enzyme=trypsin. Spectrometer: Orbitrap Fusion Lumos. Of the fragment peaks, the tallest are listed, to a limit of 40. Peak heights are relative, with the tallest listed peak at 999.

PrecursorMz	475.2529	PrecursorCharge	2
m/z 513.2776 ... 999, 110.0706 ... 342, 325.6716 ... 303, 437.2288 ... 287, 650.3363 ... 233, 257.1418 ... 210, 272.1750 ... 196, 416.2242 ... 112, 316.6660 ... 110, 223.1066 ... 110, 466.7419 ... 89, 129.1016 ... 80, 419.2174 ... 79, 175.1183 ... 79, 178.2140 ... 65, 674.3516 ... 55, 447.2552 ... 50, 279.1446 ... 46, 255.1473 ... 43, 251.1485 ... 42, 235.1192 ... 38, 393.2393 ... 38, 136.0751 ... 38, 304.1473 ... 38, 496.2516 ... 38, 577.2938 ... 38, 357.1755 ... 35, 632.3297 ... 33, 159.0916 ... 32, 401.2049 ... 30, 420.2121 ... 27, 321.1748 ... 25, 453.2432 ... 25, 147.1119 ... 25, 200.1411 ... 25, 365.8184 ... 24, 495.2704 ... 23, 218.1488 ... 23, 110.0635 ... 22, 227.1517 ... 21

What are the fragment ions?
- 175.1183: y1 +R
- 416.2242: y4 +PSG
- 513.2776: y5 +P
- 257.1418: y5^2+
- 650.3363: y6 +H
- 325.6716: y6^2+
- 437.2288: b3 +WIH
- 495.2704: y5-H2O
- 496.2516: y5-NH3
- 632.3297: y6-H2O
- 316.6660: y6-H2O^2+
- 419.2174: b3-H2O
- 272.1750: a2
- 466.7419: precursor-NH3^2+
- 235.1192: int HP
- 251.1485: int IH
- 110.0706: Imm-H
- 159.0916: Imm-W

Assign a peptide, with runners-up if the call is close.
WIHPPSGR
Conf.: confident, 98%

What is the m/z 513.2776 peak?
The peak at m/z 513.2776 belongs to y5, i.e. the last 5 residues (PPSGR), charge 1+.